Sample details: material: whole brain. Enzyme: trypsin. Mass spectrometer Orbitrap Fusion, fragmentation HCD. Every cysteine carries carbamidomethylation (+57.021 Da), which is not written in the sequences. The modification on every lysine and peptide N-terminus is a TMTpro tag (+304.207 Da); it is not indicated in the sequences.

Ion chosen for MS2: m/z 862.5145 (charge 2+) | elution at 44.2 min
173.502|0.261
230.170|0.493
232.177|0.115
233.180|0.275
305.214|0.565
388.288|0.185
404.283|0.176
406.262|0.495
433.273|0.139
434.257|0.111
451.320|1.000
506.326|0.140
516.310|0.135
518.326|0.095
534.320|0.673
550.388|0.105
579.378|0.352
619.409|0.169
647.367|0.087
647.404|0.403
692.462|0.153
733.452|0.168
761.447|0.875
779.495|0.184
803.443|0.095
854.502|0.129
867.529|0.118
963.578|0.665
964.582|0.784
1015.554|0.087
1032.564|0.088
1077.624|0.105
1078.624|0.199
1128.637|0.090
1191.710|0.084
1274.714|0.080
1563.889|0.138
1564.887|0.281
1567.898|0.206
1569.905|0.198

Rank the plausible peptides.
TQLNPSSLQK
P(correct): 99%

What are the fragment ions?
y1 451.320
y2 579.378
y3 692.462
y4 779.495
y6 963.578
y7 1077.624
b1 406.262
b2 534.320
b3 647.404
b4 761.447
b7 1032.564
b2-H2O 516.310
a2 506.326
a3 619.409
a4 733.452
whole tag 305.214
y6+i 964.582

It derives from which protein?
MAP/microtubule affinity-regulating kinase 4 (Mark4, D4A6T9), residues 93 to 102.

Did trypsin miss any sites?
No missed cleavages.

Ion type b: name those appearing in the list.
b1, b2, b3, b4 and b7.

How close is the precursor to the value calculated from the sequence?
Referenced to the computed m/z of 862.5135, the error is +1.1 ppm.